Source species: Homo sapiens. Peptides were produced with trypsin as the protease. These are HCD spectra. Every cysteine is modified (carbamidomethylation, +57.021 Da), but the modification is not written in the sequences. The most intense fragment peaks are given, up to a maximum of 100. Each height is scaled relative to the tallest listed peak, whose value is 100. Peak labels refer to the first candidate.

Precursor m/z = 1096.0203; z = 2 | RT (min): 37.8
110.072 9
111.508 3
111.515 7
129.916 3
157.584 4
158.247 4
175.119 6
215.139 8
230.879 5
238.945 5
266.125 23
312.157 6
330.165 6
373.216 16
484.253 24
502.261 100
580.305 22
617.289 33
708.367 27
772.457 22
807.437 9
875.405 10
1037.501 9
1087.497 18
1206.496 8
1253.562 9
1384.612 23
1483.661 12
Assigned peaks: 502.261 y4, 617.289 y5, 708.367 b6, 484.253 y4-H2O, 266.125 HQ internal, 1384.612 y11, 580.305 b5, 1087.497 p-NH3++, 373.216 y3, 1483.661 y12, 807.437 b7, 1253.562 y10, 1037.501 y8, 110.072 imm H, 215.139 a2, 312.157 b3-H2O, 175.119 y1, 330.165 b3
Proposed sequence: LESIHQVMSEYKEN(deam)ETPR
Estimated probability: 0.99
Error: -0.1 ppm
Explained intensity: 84%
Cleavages seen: 10 of 17
Protein: Putative ankyrin repeat domain-containing protein 26-like protein (ANKRD26P1, Q6NSI1)
Measured neutral mass: 2190.026 Da
Stretches of unproven order: L1-S3, I4-H5, S9-E10, Y11-E13, T16-P17